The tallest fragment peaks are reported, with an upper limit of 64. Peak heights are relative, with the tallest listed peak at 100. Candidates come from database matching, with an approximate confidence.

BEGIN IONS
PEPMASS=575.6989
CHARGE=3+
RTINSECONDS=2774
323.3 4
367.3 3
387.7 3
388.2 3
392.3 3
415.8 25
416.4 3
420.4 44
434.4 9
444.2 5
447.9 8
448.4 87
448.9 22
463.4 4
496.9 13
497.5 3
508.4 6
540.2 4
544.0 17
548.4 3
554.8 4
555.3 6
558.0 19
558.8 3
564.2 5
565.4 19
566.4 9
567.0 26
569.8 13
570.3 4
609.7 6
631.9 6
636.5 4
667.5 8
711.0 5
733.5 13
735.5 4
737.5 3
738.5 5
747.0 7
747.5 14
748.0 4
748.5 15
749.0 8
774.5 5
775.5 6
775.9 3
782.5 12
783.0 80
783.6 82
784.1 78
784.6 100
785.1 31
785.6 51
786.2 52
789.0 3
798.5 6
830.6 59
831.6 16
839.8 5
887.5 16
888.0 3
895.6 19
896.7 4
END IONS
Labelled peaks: y2 +GK[+304.2071] at 508.4, y3 +G at 565.4, y4 +A at 636.5, y5 +P at 733.5, y5^2+ at 367.3, y6 +P at 830.6, y6^2+ at 415.8, y8^2+ +AK[+304.2071] at 667.5, b1 +[+304.2071]-S at 392.3, b2 +A at 463.4, b3 +K[+304.2071] at 895.6, b3^2+ at 448.4, b4^2+ +P at 496.9, prec-H2O^3+ at 569.8, y3 M+1 at 566.4, y6 M+1 at 831.6, b3 M+1 at 896.7
Sequence: [+304.2071]-SAK[+304.2071]PPAGGK[+304.2071]
Assignment confidence: confident
Formula: C59[13C]21H136N14[15N]6O20
Precursor error: -1.0 ppm
Matched intensity: 27%
Cleavages seen: 7 of 8
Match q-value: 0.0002

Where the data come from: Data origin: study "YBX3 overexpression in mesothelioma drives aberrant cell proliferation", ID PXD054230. The sample was sourced from Homo sapiens. The sample: material: cultured cells; extract: OOPS interface (RNA-bound proteins); mixed conditions: mesothelioma patient-derived cell lines 7T, 8T, 13T and healthy primary control cells. The proteins underwent trypsin digestion. Setup: Orbitrap Fusion Lumos, CID. Low-resolution MS/MS; allow 0.5 m/z on fragment masses.